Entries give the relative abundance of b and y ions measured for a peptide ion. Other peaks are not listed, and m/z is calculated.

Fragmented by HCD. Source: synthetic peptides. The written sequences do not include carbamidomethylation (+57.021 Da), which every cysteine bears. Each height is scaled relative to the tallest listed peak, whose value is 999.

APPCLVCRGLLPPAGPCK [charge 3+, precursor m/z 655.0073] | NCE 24
147.113	20	y1
169.097	150	b2
363.684	120	y7 2+
420.226	10	y8 2+
562.789	70	b10 2+
619.331	230	b11 2+
629.308	30	y6
638.333	10	b6
663.344	20	y12 2+
667.857	10	b12 2+
712.879	30	y13 2+
726.360	180	y7
769.421	40	y14 2+
780.413	10	b15 2+
839.444	30	y8
849.436	40	y15 2+
897.962	999	y16 2+
946.489	10	y17 2+
1124.570	10	b10
1237.654	40	b11

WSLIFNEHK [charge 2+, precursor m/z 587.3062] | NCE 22
274.119	500	b2
387.203	333	b3
450.751	500	y7 2+
494.267	333	y8 2+
500.287	166	b4
527.257	166	y4
674.326	999	y5
787.410	833	y6
900.494	999	y7
987.526	500	y8

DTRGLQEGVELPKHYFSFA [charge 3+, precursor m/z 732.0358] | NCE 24
237.123	999	y2
429.209	333	b8 2+
478.743	333	b9 2+
498.751	333	y8 2+
543.265	999	b10 2+
857.411	666	b8
862.442	666	b15 2+
935.976	999	b16 2+
979.492	666	b17 2+
996.494	666	y8
1085.522	666	b10